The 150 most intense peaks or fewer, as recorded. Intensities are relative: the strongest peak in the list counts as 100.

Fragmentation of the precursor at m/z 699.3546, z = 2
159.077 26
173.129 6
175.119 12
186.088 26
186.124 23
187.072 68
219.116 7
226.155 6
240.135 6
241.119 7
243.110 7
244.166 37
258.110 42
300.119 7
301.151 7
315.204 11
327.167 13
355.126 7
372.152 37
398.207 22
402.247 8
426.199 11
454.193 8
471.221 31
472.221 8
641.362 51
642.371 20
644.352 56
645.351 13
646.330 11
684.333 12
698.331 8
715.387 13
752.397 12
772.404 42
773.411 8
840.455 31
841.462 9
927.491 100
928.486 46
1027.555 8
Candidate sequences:
  DAANVSAQPSAAAPK (firm)
Calculated monoisotopic mass: 1396.6947 Da
Explained intensity: 71%
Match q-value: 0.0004
Measured neutral mass: 1396.695 Da
Residues whose order the peaks leave open: D1-A2, A7-Q8, P9-A12, P14-K15
Fragment annotation: 244.166 y2; 315.204 y3; 641.362 y7; 840.455 y9; 927.491 y10; 187.072 b2; 258.110 b3; 372.152 b4; 471.221 b5; 226.155 y2-H2O; 752.397 y8-NH3; 355.126 b4-NH3; 454.193 b5-NH3; 159.077 a2; 186.088 internal-AN; 240.135 internal-AAP; 301.151 internal-NVS; 327.167 internal-PSAA; 398.207 internal-PSAAA; 472.221 b5 M+1; 642.371 y7 M+1; 841.462 y9 M+1; 928.486 y10 M+1

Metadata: enzyme=trypsin. Instrument | Q Exactive.